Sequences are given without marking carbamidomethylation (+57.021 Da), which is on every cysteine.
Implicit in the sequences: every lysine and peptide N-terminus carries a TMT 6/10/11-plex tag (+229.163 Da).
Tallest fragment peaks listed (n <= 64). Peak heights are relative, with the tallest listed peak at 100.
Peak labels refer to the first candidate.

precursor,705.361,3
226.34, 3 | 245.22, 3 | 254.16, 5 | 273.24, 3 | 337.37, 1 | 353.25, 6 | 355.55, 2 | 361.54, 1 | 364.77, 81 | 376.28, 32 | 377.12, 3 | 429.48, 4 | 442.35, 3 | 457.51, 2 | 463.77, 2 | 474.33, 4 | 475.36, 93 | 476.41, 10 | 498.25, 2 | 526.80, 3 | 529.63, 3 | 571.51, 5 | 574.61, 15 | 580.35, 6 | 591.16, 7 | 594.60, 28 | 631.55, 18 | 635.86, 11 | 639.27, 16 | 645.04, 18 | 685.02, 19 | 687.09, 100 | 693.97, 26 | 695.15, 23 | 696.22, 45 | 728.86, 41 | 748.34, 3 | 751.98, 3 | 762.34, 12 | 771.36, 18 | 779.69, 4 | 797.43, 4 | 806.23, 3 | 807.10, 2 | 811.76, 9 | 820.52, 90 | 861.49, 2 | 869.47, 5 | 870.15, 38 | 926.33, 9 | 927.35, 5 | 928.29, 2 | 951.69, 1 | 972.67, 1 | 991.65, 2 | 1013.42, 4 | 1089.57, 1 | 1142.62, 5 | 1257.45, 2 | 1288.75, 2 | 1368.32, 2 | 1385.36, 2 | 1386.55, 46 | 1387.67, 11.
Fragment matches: y2 (475.36), b13 2+ (820.52), y5 2+ (364.77), b10 (1386.55), b4 (696.22), b14 2+ (870.15), y1 (376.28), b10 2+ (693.97), b10-H2O 2+ (685.02), y4 (631.55), b10-H3PO4 2+ (645.04), y3 (574.61), b10 13C (1387.67), y2 13C (476.41), b9-H3PO4 2+ (580.35), b8 (1142.62), b5 (797.43), b7 (1013.42), y6 2+ (429.48), y1 13C (377.12), b2 (442.35), b7-H2O 2+ (498.25), b10-H3PO4 (1288.75), y7 (972.67)
Top candidate: VLSS[Phospho]TSEEDEPGVVK - 50% / VLS[Phospho]STSEEDEPGVVK - 30% / VLSST[Phospho]SEEDEPGVVK - 10% / VLSSTS[Phospho]EEDEPGVVK - 10%
Protein: Nuclear receptor coactivator 7 (NCOA7, Q8NI08)
Protein positions: 206-220
Neutral mass: 2113.061 Da

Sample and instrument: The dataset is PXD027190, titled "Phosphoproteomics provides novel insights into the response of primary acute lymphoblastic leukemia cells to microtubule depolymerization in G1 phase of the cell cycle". organism=Homo sapiens. Sample details: strain: ALL-5 primary acute lymphoblastic leukemia cells; material: cells (G1 phase, elutriated); health: acute lymphoblastic leukemia; medium: Iscove's Modified Dulbecco's Medium with supplements; extract: phosphopeptide enriched (TiO2 and Fe-NTA). Protein digestion was performed with trypsin. Measured on Orbitrap Fusion Lumos. The fragment scans are low resolution (about ±0.5 m/z).